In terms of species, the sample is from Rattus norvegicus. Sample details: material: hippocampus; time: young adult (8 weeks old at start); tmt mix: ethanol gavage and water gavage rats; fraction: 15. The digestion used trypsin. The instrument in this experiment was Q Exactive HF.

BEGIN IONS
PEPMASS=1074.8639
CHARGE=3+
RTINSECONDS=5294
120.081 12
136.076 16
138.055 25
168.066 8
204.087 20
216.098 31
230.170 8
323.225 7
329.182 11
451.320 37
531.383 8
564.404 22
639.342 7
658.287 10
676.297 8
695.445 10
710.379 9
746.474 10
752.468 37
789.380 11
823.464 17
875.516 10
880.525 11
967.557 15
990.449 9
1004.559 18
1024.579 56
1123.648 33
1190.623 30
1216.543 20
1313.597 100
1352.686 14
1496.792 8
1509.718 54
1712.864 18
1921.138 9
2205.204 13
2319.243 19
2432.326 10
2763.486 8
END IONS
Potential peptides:
1. (tmtpro)-LLSQEEGEYFNVPVPPEGSEGNEELR (0.90)
Modified residues: a TMTpro tag on the N-terminus | Formula: C135[13C]7H217N33[15N]2O50 | Monoisotopic mass: 3221.5689 Da | Error: +0.3 ppm | Bonds covered: 9 of 25 | Measured neutral mass: 3221.570 Da
Annotated peaks: [(120.081, "imm(F)"), (136.076, "imm(Y)"), (329.182, "int. LSQ"), (531.383, "b2"), (746.474, "b4"), (875.516, "b5"), (990.449, "y9"), (1004.559, "b6"), (1190.623, "b8"), (1216.543, "y11"), (1313.597, "y12"), (1509.718, "y14")]